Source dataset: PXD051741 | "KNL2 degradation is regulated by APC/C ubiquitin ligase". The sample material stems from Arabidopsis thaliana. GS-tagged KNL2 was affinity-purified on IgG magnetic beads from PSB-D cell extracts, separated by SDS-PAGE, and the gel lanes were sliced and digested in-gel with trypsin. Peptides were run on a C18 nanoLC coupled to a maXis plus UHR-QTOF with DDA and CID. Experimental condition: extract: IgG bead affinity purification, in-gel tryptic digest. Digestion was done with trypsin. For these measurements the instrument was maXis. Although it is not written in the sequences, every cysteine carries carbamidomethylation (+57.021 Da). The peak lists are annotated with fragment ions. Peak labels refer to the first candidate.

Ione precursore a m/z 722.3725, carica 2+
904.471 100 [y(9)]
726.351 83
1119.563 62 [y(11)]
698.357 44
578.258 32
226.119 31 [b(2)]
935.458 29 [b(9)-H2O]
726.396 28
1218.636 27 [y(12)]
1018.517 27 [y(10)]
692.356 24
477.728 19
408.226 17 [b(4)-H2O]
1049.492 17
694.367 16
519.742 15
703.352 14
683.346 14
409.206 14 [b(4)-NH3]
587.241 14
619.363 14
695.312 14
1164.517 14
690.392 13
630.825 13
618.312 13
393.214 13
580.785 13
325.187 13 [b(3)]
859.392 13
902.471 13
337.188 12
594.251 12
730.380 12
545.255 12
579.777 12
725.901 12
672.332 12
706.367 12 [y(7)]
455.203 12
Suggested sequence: [Delta:H(2)C(2)]-QAVTNPTNTVSGTK (very low)
Precursor neutral mass: 1442.730 Da